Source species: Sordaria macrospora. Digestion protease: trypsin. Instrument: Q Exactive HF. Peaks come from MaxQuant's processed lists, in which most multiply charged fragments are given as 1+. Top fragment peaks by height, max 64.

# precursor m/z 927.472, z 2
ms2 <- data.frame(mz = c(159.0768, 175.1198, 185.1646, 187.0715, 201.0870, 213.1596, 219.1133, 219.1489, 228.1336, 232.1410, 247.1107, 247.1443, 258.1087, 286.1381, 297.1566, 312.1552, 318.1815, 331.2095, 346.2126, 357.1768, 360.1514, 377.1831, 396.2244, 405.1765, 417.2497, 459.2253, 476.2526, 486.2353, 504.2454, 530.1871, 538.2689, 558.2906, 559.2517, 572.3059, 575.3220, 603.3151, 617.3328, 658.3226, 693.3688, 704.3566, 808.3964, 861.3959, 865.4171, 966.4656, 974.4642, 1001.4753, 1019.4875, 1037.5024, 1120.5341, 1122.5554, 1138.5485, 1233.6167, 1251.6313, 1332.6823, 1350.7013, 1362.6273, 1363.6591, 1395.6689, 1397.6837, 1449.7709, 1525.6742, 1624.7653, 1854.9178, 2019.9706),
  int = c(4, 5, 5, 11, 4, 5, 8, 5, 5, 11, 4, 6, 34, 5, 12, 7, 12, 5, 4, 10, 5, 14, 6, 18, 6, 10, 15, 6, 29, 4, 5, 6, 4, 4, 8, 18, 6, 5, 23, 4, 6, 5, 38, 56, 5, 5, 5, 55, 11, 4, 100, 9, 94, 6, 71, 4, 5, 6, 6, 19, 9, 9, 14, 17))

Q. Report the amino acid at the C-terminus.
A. R, arginine.

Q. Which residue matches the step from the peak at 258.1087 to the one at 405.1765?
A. The separation is 147.0678, consistent with phenylalanine (F) at residue mass 147.0684.

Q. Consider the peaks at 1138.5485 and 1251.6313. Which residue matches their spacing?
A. Delta = 113.0828; match: leucine or isoleucine (L/I) (residue mass 113.0841).

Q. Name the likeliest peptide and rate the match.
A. GEAFVVITATGDNTFVGR - very strong

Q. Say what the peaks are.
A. 175.12 [y1]; 232.14 [y2]; 331.21 [y3]; 693.37 [y6]; 808.40 [y7]; 865.42 [y8]; 966.47 [y9]; 1037.50 [y10]; 1138.55 [y11]; 1251.63 [y12]; 1350.70 [y13]; 1449.77 [y14]; 187.07 [b2]; 258.11 [b3]; 405.18 [b4]; 504.25 [b5]; 603.32 [b6]; 1019.49 [y10-H2O]; 1120.53 [y11-H2O]; 1233.62 [y12-H2O]; 1332.68 [y13-H2O]; 486.24 [b5-H2O]; 159.08 [a2]; 377.18 [a4]; 476.25 [a5]; 575.32 [a6]; 185.16 [int. VI-CO]; 201.09 [int. EA]; 213.16 [int. VI]; 219.11 [int. AF]; 219.15 [int. FV-CO]; 247.14 [int. FV]; 318.18 [int. AFV]; 346.21 [int. FVV]; 417.25 [int. AFVV]